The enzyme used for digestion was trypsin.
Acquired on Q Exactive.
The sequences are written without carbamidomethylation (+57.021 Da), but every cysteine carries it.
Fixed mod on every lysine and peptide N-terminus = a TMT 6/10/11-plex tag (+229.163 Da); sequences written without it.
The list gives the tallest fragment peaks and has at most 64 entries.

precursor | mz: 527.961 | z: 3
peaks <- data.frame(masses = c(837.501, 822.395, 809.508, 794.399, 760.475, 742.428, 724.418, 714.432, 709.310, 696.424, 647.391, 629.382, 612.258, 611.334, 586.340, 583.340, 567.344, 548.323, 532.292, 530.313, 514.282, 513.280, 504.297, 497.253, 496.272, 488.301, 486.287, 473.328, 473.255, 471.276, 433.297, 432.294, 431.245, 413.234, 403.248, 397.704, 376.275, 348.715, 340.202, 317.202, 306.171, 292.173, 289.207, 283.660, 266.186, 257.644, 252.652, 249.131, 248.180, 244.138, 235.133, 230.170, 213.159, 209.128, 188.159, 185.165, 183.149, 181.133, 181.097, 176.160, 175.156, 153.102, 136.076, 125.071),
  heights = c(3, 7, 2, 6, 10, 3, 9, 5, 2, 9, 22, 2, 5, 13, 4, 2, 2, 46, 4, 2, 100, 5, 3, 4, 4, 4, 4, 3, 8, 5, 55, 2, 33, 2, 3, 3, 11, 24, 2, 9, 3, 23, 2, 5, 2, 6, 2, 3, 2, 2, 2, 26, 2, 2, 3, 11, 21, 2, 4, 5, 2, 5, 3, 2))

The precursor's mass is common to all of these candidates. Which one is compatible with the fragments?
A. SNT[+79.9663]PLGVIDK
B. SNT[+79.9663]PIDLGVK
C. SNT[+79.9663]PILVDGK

SNT[+79.9663]PILVDGK (C). b and y ions matched in the spectrum: 7 for A, 7 for B and 10 for C.

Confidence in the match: 0.99
Matched peaks: b3-H3PO4+ at 514.282, y2+ at 433.297, y3+ at 548.323, b2+ at 431.245, cleaved tag at 230.170, y4+ at 647.391, b4-H3PO4+ at 611.334, internal LV-CO at 185.165, y1+ at 376.275, y5+ at 760.475, b1+ at 317.202, b5-H3PO4+ at 724.418, b5+ at 822.395, a5+ at 794.399, b3+ at 612.258, a2+ at 403.248, b6-H3PO4+ at 837.501, a1+ at 289.207, y3-H2O+ at 530.313, b4+ at 709.310, internal LV at 213.159, b2-H2O+ at 413.234, y4-H2O+ at 629.382